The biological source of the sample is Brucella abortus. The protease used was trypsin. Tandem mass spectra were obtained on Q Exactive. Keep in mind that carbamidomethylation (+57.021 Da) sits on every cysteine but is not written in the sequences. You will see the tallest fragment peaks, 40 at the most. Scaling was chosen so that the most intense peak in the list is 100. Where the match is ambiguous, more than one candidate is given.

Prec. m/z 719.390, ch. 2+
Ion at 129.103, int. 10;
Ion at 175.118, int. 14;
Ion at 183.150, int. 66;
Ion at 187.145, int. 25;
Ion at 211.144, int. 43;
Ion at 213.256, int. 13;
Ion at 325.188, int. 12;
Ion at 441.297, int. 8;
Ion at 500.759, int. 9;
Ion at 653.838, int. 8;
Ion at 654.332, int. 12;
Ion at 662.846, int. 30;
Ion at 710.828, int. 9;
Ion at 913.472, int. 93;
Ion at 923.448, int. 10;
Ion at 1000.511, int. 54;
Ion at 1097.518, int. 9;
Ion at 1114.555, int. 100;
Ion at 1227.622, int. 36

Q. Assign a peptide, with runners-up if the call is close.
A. IPINSPAAQEELR (99%)

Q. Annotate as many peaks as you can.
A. 175.12 (y1); 913.47 (y8); 1000.51 (y9); 500.76 (y9^2); 1114.56 (y10); 1227.62 (y11); 662.85 (y12^2); 211.14 (b2); 1097.52 (y10-NH3); 653.84 (y12-H2O^2); 654.33 (y12-NH3^2); 183.15 (a2); 325.19 (internal PIN)

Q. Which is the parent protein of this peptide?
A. Type IV secretion system putative outer membrane lipoprotein BruAb2_0058 (BruAb2_0058, P0C536), residues 31 to 43.

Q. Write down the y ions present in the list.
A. y1, y8, y9, y10, y11 and y12.

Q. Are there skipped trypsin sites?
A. No, none.